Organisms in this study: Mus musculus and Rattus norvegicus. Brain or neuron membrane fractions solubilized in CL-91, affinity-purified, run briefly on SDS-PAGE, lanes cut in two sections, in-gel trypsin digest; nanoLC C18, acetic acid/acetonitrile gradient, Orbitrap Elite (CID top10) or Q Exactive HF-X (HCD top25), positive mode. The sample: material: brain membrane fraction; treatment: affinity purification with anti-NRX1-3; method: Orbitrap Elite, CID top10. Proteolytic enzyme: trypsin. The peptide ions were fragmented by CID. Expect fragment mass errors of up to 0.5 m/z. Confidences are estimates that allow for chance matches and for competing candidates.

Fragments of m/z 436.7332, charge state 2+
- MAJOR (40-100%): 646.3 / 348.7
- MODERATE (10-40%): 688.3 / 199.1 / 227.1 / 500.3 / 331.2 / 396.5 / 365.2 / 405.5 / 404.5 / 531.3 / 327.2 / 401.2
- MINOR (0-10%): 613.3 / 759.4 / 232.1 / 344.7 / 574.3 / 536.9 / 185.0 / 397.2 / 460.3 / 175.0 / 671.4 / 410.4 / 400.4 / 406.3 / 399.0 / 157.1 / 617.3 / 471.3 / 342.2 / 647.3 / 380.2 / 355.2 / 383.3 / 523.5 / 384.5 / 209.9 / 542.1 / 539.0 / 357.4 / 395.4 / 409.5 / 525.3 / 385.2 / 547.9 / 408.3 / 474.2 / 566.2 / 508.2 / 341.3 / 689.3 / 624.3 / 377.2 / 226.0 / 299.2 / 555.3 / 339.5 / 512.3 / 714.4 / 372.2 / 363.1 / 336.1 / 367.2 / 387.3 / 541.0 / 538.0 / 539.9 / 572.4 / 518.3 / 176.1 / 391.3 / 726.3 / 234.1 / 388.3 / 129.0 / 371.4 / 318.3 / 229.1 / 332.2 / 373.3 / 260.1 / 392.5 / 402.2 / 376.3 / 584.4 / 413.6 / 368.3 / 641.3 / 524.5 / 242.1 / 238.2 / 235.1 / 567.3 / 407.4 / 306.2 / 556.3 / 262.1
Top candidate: LANNEVGR
P(correct): 99%
PTMs: none; Molecular formula: C35H61N13O13; Share of listed intensity explained: 19%; Bond coverage: 7 of 7; Precursor neutral mass: 871.452 Da; Order not shown by the fragments: none
Peaks accounted for:
175.0	y1
185.0	b2
232.1	y2
299.2	b3
331.2	y3
344.7	y6²⁺
460.3	y4
574.3	y5
613.3	a6
624.3	b6-NH3
641.3	b6
688.3	y6
689.3	y6 iso1
759.4	y7